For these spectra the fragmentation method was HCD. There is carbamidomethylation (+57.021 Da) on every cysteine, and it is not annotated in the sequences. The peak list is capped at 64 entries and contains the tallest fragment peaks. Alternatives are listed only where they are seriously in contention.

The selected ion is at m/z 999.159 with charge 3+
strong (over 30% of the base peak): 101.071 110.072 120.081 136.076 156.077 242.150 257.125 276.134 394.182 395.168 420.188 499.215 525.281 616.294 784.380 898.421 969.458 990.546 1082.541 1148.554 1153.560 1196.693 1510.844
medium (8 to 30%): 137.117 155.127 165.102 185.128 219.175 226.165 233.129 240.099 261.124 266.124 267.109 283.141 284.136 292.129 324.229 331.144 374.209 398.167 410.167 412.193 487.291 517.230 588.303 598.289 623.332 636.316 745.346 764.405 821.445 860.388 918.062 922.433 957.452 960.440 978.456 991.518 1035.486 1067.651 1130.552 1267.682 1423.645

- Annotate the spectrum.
  156.077 y1 +H, 284.136 y2 +Q, 412.193 y3 +Q, 525.281 y4 +L, 784.380 y6 +MQ, 898.421 y7 +N, 969.458 y8 +A, 1082.541 y9 +L, 517.230 b6, 616.294 b7 +V, 978.456 b10 +FNT, 1035.486 b11 +G, 1148.554 b12 +I, 266.124 y2-H2O, 267.109 y2-NH3, 394.182 y3-H2O, 395.168 y3-NH3, 636.316 y5-NH3, 499.215 b6-H2O, 598.289 b7-H2O, 745.346 b8-H2O, 860.388 b9-NH3, 960.440 b10-H2O, 1130.552 b12-H2O, 588.303 a7, 185.128 int AL, 242.150 int QL, 257.125 int QQ, 276.134 int FQ, 292.129 int QY, 420.188 int QYQ, 101.071 imm. Q, 110.072 imm. H, 120.081 imm. F, 136.076 imm. Y

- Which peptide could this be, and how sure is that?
  TN[Deamidated]GATAVFNTGIFQYQQALANMQLQQH
Match confidence: high

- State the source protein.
  Muscleblind-like protein 1 (MBNL1, Q9NR56), residues 306 to 332.

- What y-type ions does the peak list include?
  y1, y2, y3, y4, y6, y7, y8 and y9.